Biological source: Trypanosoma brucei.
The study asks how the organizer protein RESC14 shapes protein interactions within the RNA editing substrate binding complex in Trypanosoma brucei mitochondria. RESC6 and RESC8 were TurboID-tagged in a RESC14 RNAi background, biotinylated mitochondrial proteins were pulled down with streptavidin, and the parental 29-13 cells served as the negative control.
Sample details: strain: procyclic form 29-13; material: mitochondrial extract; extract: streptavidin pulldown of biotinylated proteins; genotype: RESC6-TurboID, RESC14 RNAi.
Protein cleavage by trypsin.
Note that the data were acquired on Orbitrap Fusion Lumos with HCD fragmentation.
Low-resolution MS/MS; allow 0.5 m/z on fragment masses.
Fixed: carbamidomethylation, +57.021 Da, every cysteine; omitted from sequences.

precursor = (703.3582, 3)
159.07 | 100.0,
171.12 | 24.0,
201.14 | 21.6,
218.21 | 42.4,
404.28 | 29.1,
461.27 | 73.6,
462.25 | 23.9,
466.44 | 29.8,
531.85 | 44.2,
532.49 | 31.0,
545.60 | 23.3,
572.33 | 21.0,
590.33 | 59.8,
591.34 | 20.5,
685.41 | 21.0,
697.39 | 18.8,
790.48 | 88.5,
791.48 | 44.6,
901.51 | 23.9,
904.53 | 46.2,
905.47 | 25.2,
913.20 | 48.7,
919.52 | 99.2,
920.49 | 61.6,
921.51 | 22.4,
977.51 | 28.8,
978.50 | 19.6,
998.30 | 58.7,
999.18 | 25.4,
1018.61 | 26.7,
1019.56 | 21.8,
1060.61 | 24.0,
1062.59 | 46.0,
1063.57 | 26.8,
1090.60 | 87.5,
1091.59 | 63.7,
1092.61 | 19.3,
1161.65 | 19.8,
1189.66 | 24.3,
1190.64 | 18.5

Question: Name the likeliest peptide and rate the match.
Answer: LGLFDRDSWVESLEGWAK
Probability: 99%

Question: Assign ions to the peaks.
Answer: imm. W 159.07 | b2 171.12 | y2-NH3 201.14 | y2 218.21 | y3 404.28 | y4 461.27 | y4 isotope 462.25 | y5-H2O 572.33 | y5 590.33 | y5 isotope 591.34 | b6-NH3 or y6-H2O 685.41 | precursor-H2O^3+ 697.39 | y7 790.48 | y7 isotope 791.48 | y8-H2O 901.51 | b8 904.53 | b8 isotope 905.47 | y15^2+ 913.20 | y8 919.52 | y8 isotope 920.49 | y17^2+ 998.30 | y9 1018.61 | y9 isotope 1019.56 | b9 1090.60 | b9 isotope 1091.59 | b10 1189.66 | b10 isotope 1190.64

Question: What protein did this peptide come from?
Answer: Acetyl-CoA carboxylase, putative (Tb08.10K10.720, Q57YR7), residues 1804 to 1821.

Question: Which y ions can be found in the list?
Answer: y2, y3, y4, y5, y7, y8, y9, y15 and y17.

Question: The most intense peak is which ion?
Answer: mz=159.07; ion=imm. W; description=the immonium ion of tryptophan